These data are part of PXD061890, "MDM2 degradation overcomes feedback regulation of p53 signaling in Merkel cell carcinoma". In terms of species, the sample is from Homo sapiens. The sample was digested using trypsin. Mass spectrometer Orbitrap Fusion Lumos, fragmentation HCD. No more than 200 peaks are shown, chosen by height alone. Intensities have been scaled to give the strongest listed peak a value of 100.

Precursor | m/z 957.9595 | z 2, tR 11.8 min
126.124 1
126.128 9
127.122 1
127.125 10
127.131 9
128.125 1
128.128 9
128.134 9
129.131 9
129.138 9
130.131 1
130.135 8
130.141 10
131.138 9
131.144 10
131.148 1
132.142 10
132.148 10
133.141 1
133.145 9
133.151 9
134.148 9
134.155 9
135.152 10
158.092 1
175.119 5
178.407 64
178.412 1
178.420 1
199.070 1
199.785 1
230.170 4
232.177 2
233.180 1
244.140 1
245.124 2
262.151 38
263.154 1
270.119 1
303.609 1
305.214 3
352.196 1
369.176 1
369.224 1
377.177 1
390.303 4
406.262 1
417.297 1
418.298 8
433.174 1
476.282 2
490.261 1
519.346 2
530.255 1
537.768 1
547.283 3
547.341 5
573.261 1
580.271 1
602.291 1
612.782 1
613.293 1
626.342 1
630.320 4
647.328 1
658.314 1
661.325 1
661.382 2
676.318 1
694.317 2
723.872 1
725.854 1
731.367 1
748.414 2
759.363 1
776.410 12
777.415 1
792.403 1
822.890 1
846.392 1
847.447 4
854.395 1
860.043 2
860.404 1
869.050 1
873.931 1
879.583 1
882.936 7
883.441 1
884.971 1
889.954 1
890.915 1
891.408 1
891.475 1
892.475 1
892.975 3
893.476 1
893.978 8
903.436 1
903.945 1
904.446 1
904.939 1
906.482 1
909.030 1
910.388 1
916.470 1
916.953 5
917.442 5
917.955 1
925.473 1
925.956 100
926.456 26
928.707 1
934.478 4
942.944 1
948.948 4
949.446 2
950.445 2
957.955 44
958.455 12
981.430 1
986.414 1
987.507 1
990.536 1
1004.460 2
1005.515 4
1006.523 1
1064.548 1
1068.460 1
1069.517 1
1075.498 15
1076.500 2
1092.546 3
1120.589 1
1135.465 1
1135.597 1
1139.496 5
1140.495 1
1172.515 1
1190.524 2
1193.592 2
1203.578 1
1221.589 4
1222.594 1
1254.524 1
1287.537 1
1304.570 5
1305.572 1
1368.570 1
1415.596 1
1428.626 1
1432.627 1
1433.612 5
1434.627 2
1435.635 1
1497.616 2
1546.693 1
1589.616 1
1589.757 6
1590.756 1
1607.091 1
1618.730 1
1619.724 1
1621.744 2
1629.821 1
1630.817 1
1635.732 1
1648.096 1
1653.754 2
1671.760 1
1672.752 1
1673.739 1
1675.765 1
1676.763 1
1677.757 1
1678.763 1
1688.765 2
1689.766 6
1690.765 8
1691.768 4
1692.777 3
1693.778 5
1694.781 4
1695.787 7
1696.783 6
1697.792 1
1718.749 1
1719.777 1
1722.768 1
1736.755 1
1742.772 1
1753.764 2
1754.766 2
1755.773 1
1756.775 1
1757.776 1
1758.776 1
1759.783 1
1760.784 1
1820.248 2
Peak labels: y1 175.12, y2 262.15, y3 377.18, y4 490.26, y5 547.28, y6 694.32, y8 910.39, y9 981.43, y10 1068.46, y11 1139.50, y12 1254.52, y13 1368.57, y14 1497.62, b1 418.30, b2 547.34, b3 661.38, b4 776.41, b5 847.45, b6 934.48, b7 1005.52, b8 1092.55, b9 1221.59, b13 1653.75, y1-NH3 158.09, y2-H2O 244.14, y2-NH3 245.12, y5-NH3 530.26, y6-CH4SO 630.32, y7-CH4SO 759.36, y8-CH4SO 846.39, y10-CH4SO 1004.46, y11-CH4SO 1075.50, y12-CH4SO 1190.52, y13-CH4SO 1304.57, y14-CH4SO 1433.61, b6-H2O 916.47, b7-H2O 987.51, b9-H2O 1203.58, b13-CH4SO 1589.76, b13-H2O 1635.73, b14-H2O 1722.77, a1 390.30, a2 519.35, a4 748.41, a6 906.48, a8 1064.55, a9 1193.59, p-CH4SO(2+) 925.96, p-H2O(2+) 948.95, p(2+) 957.96, internal M[Oxidation]GLD 433.17, intact tag 305.21, reporter ion 126.12, reporter ion 126.13, reporter ion 127.12, reporter ion 127.13, reporter ion 127.13, reporter ion 128.13, reporter ion 128.13, reporter ion 128.13, reporter ion 129.13, reporter ion 129.14, reporter ion 130.13, reporter ion 130.14, reporter ion 130.14, reporter ion 131.14, reporter ion 131.14, reporter ion 131.15, reporter ion 132.14, reporter ion 132.15, reporter ion 133.14, reporter ion 133.15, reporter ion 133.15, reporter ion 134.15, reporter ion 134.16, reporter ion 135.15, y2 iso1 263.15, b4 iso1 777.42, p-CH4SO(2+) iso1 926.46, p-H2O(2+) iso1 949.45, p(2+) iso1 958.46, b7 iso1 1006.52, y11-CH4SO iso1 1076.50, y11 iso1 1140.50, b9 iso1 1222.59, y13-CH4SO iso1 1305.57, y14-CH4SO iso1 1434.63, y14-CH4SO iso2 1435.64, b13-CH4SO iso1 1590.76
Proposed peptide: [TMTpro]-LENDASASEM[Oxidation]GLDSR (99%)
Molecular formula: C70[13C]7H128N20[15N]2O32S | Error: +4.3 ppm | Share of listed intensity explained: 71% | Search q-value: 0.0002 | Order taken from the database: none
Probably co-isolated: [TMTpro]-TEQEVVEGM[Oxidation]DISTR, charge 2, m/z 957.48; its peaks: y4 476.28, b4 792.40, b5 891.48, b6 990.54